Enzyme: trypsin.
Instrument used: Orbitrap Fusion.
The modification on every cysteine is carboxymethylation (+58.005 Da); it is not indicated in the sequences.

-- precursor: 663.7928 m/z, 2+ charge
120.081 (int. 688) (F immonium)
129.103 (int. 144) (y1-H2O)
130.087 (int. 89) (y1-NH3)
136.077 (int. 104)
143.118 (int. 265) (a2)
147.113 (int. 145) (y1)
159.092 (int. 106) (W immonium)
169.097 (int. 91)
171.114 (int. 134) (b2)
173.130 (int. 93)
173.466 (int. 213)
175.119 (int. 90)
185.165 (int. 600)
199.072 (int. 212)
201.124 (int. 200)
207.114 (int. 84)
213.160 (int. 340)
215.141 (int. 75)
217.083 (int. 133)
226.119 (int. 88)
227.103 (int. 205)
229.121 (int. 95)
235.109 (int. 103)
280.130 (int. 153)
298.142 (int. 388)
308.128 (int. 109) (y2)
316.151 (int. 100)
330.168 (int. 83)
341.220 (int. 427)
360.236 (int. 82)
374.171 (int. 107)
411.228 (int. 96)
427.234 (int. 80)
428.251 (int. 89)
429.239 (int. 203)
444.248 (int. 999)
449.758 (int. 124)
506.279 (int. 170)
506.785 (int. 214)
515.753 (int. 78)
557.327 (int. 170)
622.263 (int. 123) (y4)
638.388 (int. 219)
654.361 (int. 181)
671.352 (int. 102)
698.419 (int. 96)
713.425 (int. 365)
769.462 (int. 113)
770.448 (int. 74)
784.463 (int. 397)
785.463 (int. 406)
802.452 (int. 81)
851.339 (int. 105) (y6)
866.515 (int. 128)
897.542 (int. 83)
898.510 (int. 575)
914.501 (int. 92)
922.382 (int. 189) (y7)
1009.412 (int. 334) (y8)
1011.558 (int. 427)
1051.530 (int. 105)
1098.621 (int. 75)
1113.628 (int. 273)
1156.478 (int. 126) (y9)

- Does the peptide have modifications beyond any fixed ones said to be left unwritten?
  No.

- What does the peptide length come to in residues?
  Its length is 11 residues.

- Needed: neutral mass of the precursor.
  1325.571 Da, which is the difference m/z − 1.00728 multiplied by 2.

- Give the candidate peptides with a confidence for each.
  GLFSANDWQCK (99%)
Further peaks fit a co-eluting peptide: ESVPEFPLSPPK (2+), giving 217.083 is b2, 316.151 is b3, 341.220 is y3, 428.251 is y4, 638.388 is y6, 785.463 is y7, 914.501 is y8, 1011.558 is y9